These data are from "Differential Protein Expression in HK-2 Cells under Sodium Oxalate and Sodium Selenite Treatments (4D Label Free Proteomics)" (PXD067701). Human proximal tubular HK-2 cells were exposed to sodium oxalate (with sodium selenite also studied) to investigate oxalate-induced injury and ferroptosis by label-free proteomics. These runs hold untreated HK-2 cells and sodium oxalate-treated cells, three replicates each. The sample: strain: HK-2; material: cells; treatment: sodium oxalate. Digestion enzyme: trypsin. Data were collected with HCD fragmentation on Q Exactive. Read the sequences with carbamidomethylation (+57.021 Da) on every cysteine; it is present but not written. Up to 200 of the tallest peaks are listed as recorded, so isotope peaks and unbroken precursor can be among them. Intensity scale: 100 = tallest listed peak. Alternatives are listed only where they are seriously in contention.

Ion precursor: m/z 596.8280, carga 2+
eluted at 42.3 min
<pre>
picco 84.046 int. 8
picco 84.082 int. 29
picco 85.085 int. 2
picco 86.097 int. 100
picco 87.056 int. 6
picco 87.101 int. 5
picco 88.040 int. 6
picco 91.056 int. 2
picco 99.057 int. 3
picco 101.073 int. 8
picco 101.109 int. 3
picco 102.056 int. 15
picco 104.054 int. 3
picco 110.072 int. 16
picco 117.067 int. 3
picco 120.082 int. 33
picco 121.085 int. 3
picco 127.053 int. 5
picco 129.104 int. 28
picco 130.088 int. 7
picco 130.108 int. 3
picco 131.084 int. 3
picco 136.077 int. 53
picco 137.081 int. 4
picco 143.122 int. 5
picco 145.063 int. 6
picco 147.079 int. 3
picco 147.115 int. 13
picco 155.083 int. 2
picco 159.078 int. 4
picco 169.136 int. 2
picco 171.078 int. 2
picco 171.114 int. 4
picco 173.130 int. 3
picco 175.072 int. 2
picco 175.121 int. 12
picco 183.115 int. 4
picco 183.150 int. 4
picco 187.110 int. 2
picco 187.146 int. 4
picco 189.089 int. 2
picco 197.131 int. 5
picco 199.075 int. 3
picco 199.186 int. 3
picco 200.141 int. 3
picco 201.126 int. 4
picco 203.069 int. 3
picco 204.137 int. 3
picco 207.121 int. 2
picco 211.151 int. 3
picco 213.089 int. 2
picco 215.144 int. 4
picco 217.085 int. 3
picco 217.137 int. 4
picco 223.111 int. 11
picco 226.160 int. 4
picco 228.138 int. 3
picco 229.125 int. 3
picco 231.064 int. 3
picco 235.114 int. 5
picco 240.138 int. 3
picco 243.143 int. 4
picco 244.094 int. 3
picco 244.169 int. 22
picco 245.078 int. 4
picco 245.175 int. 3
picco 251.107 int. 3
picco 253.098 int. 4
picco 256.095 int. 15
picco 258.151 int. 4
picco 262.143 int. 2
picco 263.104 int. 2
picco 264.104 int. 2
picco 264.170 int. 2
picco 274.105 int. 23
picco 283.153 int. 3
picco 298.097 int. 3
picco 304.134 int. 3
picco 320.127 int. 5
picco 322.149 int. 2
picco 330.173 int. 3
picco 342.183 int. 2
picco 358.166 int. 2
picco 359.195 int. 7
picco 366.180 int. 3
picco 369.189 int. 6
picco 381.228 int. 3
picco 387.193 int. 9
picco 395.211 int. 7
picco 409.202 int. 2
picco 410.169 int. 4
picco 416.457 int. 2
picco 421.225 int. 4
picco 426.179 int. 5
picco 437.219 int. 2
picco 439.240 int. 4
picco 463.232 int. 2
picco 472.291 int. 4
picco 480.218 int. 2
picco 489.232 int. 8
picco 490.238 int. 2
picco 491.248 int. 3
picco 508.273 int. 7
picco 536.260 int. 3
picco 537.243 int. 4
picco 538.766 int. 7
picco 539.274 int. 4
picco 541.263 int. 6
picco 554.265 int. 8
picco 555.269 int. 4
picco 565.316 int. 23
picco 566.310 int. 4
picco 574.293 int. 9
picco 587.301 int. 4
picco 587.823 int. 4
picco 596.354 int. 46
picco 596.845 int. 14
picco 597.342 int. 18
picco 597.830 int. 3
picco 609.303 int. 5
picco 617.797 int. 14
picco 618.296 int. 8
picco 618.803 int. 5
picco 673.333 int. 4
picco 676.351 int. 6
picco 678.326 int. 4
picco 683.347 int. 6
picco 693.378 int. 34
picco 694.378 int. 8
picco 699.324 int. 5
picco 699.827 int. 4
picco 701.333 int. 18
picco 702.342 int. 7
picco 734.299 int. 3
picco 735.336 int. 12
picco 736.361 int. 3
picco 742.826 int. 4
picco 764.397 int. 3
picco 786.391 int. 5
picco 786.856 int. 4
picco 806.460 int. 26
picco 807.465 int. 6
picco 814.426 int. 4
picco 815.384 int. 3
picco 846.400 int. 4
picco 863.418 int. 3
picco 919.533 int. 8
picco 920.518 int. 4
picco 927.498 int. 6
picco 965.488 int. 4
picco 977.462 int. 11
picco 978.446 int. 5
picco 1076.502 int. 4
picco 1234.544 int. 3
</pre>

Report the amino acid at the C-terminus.
That is arginine (R).

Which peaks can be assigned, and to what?
175.121: y(1) +R, 395.211: y(3) +GY, 565.316: y(5) +GL, 693.378: y(6) +Q, 806.460: y(7) +I, 919.533: y(8) +L, 145.063: b(2) +GS, 274.105: b(3) +E, 387.193: b(4) +L, 676.351: y(6)-NH3, 127.053: b(2)-H2O, 256.095: b(3)-H2O, 369.189: b(4)-H2O, 117.067: a(2), 359.195: a(4), 587.823: precursor-H2O 2+, 228.138: internal GLG, 330.173: internal SEL, 84.046: imm E-H2O, 86.097: imm L/I, 101.073: imm Q, 102.056: imm E, 136.077: imm Y, 87.101: imm L/I isotope, 137.081: imm Y isotope, 694.378: y(6) isotope, 807.465: y(7) isotope

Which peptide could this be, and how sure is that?
GSELIQGLGYR - 0.99

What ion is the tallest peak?
The peak at m/z 86.097 is imm L/I: the immonium ion of leucine or isoleucine.

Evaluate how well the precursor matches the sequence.
Theoretical m/z = 596.8197, thus error = +14.0 ppm.

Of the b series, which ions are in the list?
b2, b3 and b4.